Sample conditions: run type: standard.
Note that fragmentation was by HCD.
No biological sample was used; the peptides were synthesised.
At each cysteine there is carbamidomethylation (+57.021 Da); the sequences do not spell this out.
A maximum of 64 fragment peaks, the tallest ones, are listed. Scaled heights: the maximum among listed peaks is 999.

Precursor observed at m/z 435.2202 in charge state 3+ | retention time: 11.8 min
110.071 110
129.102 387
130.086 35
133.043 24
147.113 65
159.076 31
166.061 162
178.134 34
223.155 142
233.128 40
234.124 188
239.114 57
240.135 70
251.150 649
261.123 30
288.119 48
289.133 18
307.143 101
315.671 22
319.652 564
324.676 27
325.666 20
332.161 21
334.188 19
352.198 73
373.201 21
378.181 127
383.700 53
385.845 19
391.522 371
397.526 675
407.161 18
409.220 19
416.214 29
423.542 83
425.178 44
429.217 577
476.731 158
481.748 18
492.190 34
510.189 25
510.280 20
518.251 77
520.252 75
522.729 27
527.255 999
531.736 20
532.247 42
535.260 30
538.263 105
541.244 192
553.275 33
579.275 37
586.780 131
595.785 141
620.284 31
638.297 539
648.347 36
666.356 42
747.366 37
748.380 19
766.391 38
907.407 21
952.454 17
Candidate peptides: {"LHTGEKPYACK": "99%"}
Formula: C57H90N16O17S; Precursor mass error: -0.2 ppm; Share of listed intensity explained: 83%; Cleavages seen: 10 of 10; Residues the ladder does not order: none
Peak assignments:
110.071: imm H
129.102: y1-H2O
130.086: y1-NH3
133.043: imm C(cam)
147.113: y1
159.076: int(TG)
223.155: a2
233.128: int(PY-CO)
239.114: int(HT)
251.150: b2
261.123: int(PY)
288.119: int(TGE)
289.133: y2-H2O
307.143: y2
319.652: y5²⁺
324.676: b6-H2O²⁺
332.161: int(PYA)
334.188: b3-H2O
352.198: b3
373.201: b7-H2O²⁺
378.181: y3
383.700: y6²⁺
397.526: y10³⁺
409.220: b4
416.214: int(TGEK)
425.178: int(HTGE)
429.217: prec-H2O³⁺
476.731: y8²⁺
492.190: int(PYAC)
518.251: y9-H2O²⁺
520.252: b5-H2O
527.255: y9²⁺
538.263: b5
541.244: y4
579.275: b10²⁺
586.780: y10-H2O²⁺
595.785: y10²⁺
638.297: y5
648.347: b6-H2O
666.356: b6
766.391: y6
952.454: y8